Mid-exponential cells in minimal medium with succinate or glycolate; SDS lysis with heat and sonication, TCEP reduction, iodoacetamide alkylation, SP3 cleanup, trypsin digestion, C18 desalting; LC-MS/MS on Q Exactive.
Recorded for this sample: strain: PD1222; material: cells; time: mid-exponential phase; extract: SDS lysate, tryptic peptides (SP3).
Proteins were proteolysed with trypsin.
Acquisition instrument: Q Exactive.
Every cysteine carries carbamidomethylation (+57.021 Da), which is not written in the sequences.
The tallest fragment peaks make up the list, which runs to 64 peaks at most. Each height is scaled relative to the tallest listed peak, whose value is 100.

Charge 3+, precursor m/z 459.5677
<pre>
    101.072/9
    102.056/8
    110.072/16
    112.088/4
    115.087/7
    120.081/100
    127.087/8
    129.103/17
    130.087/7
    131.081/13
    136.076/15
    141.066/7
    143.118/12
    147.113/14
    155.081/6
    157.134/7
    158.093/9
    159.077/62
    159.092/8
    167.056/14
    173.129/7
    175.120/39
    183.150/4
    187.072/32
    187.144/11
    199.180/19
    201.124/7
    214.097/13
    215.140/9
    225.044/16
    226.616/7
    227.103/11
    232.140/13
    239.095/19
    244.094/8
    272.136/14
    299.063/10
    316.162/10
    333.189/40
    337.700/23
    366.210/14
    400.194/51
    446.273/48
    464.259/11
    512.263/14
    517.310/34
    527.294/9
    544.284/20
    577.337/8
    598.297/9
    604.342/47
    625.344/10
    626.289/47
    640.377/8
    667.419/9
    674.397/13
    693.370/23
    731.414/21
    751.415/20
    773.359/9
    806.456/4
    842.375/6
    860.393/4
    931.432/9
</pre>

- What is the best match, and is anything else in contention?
  1. DRQPEFSALTGR, 99%

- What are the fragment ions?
  immonium Q (101.072) | immonium E (102.056) | immonium R-NH3 (112.088) | immonium F (120.081) | SA-CO internal (131.081) | SA-H2O internal (141.066) | y1-NH3 (158.093) | SA internal (159.077) | y1 (175.120) | LT-CO internal (187.144) | LT internal (215.140) | PE internal (227.103) | y2 (232.140) | b2 (272.136) | y3-NH3 (316.162) | y3 (333.189) | b3 (400.194) | y4 (446.273) | y5 (517.310) | y10-H2O++ (544.284) | a5 (598.297) | y6 (604.342) | b5 (626.289) | y7 (751.415) | b6 (773.359) | b7-H2O (842.375) | b7 (860.393) | b8 (931.432)
Another precursor seems to contribute: DAGPLM[Oxidation]GLK [z=2] - y1 (147.113) | b2 (187.072) | b3 (244.094) | y5 (577.337) | y6 (674.397) | y7 (731.414)